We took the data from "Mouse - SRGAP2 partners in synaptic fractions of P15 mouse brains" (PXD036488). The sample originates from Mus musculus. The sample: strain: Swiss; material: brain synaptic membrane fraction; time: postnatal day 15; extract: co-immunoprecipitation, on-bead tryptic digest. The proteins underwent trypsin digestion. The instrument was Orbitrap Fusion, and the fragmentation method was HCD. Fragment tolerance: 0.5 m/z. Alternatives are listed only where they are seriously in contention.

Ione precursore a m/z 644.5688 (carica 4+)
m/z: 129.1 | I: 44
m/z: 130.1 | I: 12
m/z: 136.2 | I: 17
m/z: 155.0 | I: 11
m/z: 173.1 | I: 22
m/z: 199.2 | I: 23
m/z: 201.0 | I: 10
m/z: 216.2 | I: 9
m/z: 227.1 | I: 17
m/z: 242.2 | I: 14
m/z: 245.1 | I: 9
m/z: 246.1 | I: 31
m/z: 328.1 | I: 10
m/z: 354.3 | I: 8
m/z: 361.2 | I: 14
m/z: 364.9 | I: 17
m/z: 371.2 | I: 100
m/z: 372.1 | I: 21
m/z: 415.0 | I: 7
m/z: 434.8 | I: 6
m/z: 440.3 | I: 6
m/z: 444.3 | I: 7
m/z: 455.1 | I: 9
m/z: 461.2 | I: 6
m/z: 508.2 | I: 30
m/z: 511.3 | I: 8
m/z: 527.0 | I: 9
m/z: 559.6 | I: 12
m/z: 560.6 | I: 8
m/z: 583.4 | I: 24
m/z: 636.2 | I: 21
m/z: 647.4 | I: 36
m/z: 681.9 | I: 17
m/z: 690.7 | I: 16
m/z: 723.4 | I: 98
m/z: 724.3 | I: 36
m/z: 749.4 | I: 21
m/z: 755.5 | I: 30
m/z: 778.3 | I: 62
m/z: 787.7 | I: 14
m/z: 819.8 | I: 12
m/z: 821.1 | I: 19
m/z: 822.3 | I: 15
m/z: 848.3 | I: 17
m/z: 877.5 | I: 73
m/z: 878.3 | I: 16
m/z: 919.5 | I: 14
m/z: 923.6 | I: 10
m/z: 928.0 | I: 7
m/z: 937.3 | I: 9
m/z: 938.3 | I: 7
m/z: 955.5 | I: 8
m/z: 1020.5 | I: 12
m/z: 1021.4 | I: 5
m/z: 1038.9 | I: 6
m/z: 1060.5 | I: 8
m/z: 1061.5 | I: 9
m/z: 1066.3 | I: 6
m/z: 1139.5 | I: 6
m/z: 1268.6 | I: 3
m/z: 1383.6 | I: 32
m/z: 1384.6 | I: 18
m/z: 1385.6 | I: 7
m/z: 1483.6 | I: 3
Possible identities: {"RVDPPFRPSLQSEEDVSQFDAR": 0.99}
Elemental formula: C111H171N33O38
Precursor mass error: -0.1 ppm
Share of listed intensity explained: 57%
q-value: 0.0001
Protein match: Ribosomal protein S6 kinase beta-2 (Rps6kb2, Q9Z1M4)
Observed mass: 2574.246 Da
Fragment annotation:
m/z: 129.1 | I: 44 | annotation: a(1)
m/z: 130.1 | I: 12 | annotation: unknown
m/z: 136.2 | I: 17 | annotation: unknown
m/z: 155.0 | I: 11 | annotation: unknown
m/z: 173.1 | I: 22 | annotation: unknown
m/z: 199.2 | I: 23 | annotation: unknown
m/z: 201.0 | I: 10 | annotation: unknown
m/z: 216.2 | I: 9 | annotation: unknown
m/z: 227.1 | I: 17 | annotation: unknown
m/z: 242.2 | I: 14 | annotation: unknown
m/z: 245.1 | I: 9 | annotation: unknown
m/z: 246.1 | I: 31 | annotation: y(2)
m/z: 328.1 | I: 10 | annotation: unknown
m/z: 354.3 | I: 8 | annotation: b(3)-NH3
m/z: 361.2 | I: 14 | annotation: y(3)
m/z: 364.9 | I: 17 | annotation: unknown
m/z: 371.2 | I: 100 | annotation: b(3)
m/z: 372.1 | I: 21 | annotation: b(3) 13C
m/z: 415.0 | I: 7 | annotation: unknown
m/z: 434.8 | I: 6 | annotation: b(7)^2
m/z: 440.3 | I: 6 | annotation: unknown
m/z: 444.3 | I: 7 | annotation: unknown
m/z: 455.1 | I: 9 | annotation: unknown
m/z: 461.2 | I: 6 | annotation: b(12)^3
m/z: 508.2 | I: 30 | annotation: y(4)
m/z: 511.3 | I: 8 | annotation: unknown
m/z: 527.0 | I: 9 | annotation: b(9)^2
m/z: 559.6 | I: 12 | annotation: unknown
m/z: 560.6 | I: 8 | annotation: unknown
m/z: 583.4 | I: 24 | annotation: b(10)^2
m/z: 636.2 | I: 21 | annotation: y(5)
m/z: 647.4 | I: 36 | annotation: b(11)^2
m/z: 681.9 | I: 17 | annotation: b(12)-H2O^2
m/z: 690.7 | I: 16 | annotation: b(12)^2
m/z: 723.4 | I: 98 | annotation: y(6)
m/z: 724.3 | I: 36 | annotation: y(6) 13C
m/z: 749.4 | I: 21 | annotation: unknown
m/z: 755.5 | I: 30 | annotation: b(13)^2
m/z: 778.3 | I: 62 | annotation: unknown
m/z: 787.7 | I: 14 | annotation: unknown
m/z: 819.8 | I: 12 | annotation: b(14)^2
m/z: 821.1 | I: 19 | annotation: unknown
m/z: 822.3 | I: 15 | annotation: y(7)
m/z: 848.3 | I: 17 | annotation: unknown
m/z: 877.5 | I: 73 | annotation: b(15)^2
m/z: 878.3 | I: 16 | annotation: unknown
m/z: 919.5 | I: 14 | annotation: y(8)-H2O
m/z: 923.6 | I: 10 | annotation: y(16)-H2O^2
m/z: 928.0 | I: 7 | annotation: unknown
m/z: 937.3 | I: 9 | annotation: y(8)
m/z: 938.3 | I: 7 | annotation: unknown
m/z: 955.5 | I: 8 | annotation: unknown
m/z: 1020.5 | I: 12 | annotation: unknown
m/z: 1021.4 | I: 5 | annotation: unknown
m/z: 1038.9 | I: 6 | annotation: unknown
m/z: 1060.5 | I: 8 | annotation: unknown
m/z: 1061.5 | I: 9 | annotation: unknown
m/z: 1066.3 | I: 6 | annotation: y(9)
m/z: 1139.5 | I: 6 | annotation: unknown
m/z: 1268.6 | I: 3 | annotation: unknown
m/z: 1383.6 | I: 32 | annotation: unknown
m/z: 1384.6 | I: 18 | annotation: unknown
m/z: 1385.6 | I: 7 | annotation: unknown
m/z: 1483.6 | I: 3 | annotation: unknown